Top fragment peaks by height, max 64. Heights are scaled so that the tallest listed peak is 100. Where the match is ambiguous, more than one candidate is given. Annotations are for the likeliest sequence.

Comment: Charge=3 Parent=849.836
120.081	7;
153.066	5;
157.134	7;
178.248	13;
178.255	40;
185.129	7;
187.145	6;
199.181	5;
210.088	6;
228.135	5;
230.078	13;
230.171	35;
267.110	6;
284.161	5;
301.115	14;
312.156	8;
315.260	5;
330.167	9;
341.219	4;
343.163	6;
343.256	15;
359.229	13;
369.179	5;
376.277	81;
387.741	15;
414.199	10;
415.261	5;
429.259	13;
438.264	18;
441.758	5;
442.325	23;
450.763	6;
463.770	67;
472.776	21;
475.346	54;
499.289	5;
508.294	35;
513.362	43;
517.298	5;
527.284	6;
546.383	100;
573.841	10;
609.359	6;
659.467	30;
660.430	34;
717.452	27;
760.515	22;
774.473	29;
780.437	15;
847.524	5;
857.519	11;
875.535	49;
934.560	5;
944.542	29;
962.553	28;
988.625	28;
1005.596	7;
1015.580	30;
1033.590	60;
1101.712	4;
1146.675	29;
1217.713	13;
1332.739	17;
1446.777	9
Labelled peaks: 376.28 -> y_1 +K[TMT6plex] | 475.35 -> y_2 +V | 546.38 -> y_3 +A | 659.47 -> y_4 +I | 760.52 -> y_5 +T | 988.63 -> y_7 +LD | 1101.71 -> y_8 +L | 944.54 -> y_17^2 | 343.26 -> b_1 +[TMT6plex]-I | 442.33 -> b_2 +V | 513.36 -> b_3 +A | 660.43 -> b_4 +F | 717.45 -> b_5 +G | 774.47 -> b_6 +G | 962.55 -> b_8 +TS | 1033.59 -> b_9 +A | 1146.68 -> b_10 +L | 1217.71 -> b_11 +A | 1332.74 -> b_12 +D | 1446.78 -> b_13 +N | 857.52 -> b_7-H2O | 1015.58 -> b_9-H2O | 315.26 -> a_1 | 934.56 -> a_8 | 1005.60 -> a_9 | 157.13 -> internal AL-CO | 185.13 -> internal AL | 228.14 -> internal NL | 230.08 -> internal DN | 301.12 -> internal ADN | 312.16 -> internal LDT-H2O | 330.17 -> internal LDT | 341.22 -> internal NLL | 343.16 -> internal DNL | 414.20 -> internal LADN | 120.08 -> imm(F) | 230.17 -> intact tag
Peptide: [TMT6plex]-IVAFGGTSALADNLLDTIAVK[TMT6plex] (firm, 99%)
Modifications: a TMT 6/10/11-plex tag on the N-terminus and a TMT 6/10/11-plex tag on K21 | Formula: C110[13C]8H197N25[15N]2O34 | Share of listed intensity explained: 69% | Backbone bonds with an ion: 18 of 20

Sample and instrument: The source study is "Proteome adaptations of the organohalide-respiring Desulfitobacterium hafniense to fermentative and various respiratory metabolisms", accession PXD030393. Organism(s): Desulfitobacterium hafniense DCB-2. Experimental condition: strain: DCB-2; material: cells; extract: OFF-Gel peptide fraction; fraction: 01. The protein sample was treated with trypsin for digestion. Precursors were fragmented using HCD; instrument: Orbitrap Fusion Lumos.